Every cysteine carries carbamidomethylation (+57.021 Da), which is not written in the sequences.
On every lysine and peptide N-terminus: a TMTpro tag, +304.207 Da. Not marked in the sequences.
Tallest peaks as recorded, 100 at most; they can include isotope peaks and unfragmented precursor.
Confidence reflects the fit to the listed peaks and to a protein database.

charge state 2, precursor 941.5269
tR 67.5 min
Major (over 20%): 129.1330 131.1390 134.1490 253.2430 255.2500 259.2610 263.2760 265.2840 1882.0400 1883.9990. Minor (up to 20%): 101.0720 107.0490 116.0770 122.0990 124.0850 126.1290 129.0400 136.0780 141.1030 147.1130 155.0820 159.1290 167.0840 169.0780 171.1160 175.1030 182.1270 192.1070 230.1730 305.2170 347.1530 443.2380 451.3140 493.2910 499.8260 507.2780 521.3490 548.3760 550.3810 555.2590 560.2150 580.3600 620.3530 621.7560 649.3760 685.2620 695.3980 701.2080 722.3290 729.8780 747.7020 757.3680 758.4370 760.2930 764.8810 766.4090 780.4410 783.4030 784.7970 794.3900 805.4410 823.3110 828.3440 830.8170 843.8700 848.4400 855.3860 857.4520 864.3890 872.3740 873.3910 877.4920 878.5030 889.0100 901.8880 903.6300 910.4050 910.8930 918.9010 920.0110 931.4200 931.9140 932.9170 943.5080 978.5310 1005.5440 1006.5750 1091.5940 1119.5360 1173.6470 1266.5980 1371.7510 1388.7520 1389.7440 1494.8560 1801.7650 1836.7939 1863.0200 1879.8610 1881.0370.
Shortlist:
  STPSQVTPAEEK 90%
Error: +2.8 ppm; Precursor neutral mass: 1881.039 Da
Interpreted peaks: [(1882.0400, "prec"), (134.1490, "tag reporter"), (131.1390, "tag reporter"), (129.1330, "tag reporter"), (126.1290, "tag reporter"), (493.2910, "b(2)"), (1389.7440, "y(10)"), (1173.6470, "b(9)"), (1005.5440, "b(7)"), (877.4920, "y(5)"), (805.4410, "b(5)"), (1371.7510, "y(10)-H2O"), (580.3600, "y(2)"), (978.5310, "y(6)"), (451.3140, "y(1)"), (780.4410, "y(4)")]

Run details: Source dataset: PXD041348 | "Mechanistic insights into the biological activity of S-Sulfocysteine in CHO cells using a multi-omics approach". The sample was prepared from Cricetulus griseus. Sample conditions: run type: fraction series; strain: CHO-K1 GS; material: cells; extract: tryptic peptides, high pH reversed-phase fraction; fraction: fraction 2. The digesting enzyme was trypsin. Which instrument? timsTOF Pro.